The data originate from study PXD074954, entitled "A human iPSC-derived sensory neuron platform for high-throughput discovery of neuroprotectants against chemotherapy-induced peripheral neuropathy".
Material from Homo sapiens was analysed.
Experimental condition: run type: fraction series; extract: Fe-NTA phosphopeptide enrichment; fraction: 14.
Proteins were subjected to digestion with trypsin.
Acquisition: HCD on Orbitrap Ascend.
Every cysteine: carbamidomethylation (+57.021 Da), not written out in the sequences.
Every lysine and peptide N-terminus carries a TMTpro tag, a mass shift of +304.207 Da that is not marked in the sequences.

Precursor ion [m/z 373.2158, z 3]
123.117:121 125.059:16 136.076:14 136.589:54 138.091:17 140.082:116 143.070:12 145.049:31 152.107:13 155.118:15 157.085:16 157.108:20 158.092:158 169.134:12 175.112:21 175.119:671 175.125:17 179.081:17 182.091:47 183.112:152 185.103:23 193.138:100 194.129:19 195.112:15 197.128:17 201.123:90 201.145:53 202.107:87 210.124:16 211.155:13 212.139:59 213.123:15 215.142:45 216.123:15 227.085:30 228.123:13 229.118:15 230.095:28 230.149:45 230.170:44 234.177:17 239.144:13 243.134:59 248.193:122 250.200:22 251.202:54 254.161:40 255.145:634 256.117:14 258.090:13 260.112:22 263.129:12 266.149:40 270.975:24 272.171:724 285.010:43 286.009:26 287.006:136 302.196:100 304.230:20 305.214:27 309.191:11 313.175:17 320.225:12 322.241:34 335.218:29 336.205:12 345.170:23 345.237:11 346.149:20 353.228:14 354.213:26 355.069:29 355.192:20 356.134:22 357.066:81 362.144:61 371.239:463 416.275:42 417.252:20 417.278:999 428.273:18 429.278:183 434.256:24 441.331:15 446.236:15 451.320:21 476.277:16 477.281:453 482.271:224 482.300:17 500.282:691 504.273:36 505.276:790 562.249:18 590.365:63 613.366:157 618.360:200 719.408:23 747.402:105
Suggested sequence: S[Dehydrated]MLEVPR, 0.85 or another sequence or form, 0.15
PTMs: dehydration on S1 | Matched intensity: 61% | Bonds covered: 5 of 6 | Observed mass: 1116.626 Da | Residues the ladder does not order: S1-M2
Peak annotations: 505.276 b2, 272.171 y2, 500.282 y4, 175.119 y1, 255.145 y2-NH3, 371.239 y3, 477.281 a2, 482.271 y4-H2O, 618.360 b3, 158.092 y1-NH3, 613.366 y5, 747.402 b4, 201.123 internal EV-CO, 590.365 a3, 243.134 internal LE, 136.589 y2²⁺, 254.161 y2-H2O, 305.214 cleaved tag, 354.213 y3-NH3, 719.408 a4, 157.108 y1-H2O, 197.128 internal VP, 229.118 internal EV, 353.228 y3-H2O, 169.134 internal VP-CO